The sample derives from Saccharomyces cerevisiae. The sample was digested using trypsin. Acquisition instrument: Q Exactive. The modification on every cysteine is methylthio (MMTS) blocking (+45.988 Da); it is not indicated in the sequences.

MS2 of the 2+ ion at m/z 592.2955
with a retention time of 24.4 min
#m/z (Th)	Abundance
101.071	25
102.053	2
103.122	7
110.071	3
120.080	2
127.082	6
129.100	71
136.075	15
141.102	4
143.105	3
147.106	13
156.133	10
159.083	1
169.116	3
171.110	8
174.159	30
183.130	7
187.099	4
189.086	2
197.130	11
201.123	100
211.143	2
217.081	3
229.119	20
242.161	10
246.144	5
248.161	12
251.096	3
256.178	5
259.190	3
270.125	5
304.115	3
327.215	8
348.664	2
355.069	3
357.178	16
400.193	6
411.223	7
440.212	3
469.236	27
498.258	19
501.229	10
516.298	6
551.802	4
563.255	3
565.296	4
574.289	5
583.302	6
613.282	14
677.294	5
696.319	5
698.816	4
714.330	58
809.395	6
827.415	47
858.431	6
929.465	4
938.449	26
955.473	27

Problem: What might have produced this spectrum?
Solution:
  DIQITDSYTK (near certain)

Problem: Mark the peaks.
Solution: 101.071 is imm(Q), 136.075 is imm(Y), 189.086 is internal TD-CO, 201.123 is a2, 217.081 is internal TD, 229.119 is b2, 248.161 is y2, 304.115 is internal TDS, 348.664 is y6-H2O(2+), 357.178 is b3, 411.223 is y3, 469.236 is y8-H2O(2+), 498.258 is y4, 613.282 is y5, 696.319 is y6-H2O, 714.330 is y6, 827.415 is y7, 938.449 is y8-NH3, 955.473 is y8

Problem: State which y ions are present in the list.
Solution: y2, y3, y4, y5, y6, y7 and y8.

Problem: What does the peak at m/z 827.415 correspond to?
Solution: m/z: 827.415 | Ion: y7 | Description: the last 7 residues (ITDSYTK), charge 1+

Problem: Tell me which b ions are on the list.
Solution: b2 and b3.

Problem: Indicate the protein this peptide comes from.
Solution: Protein EGT2 (EGT2, P42835), residues 30 to 39.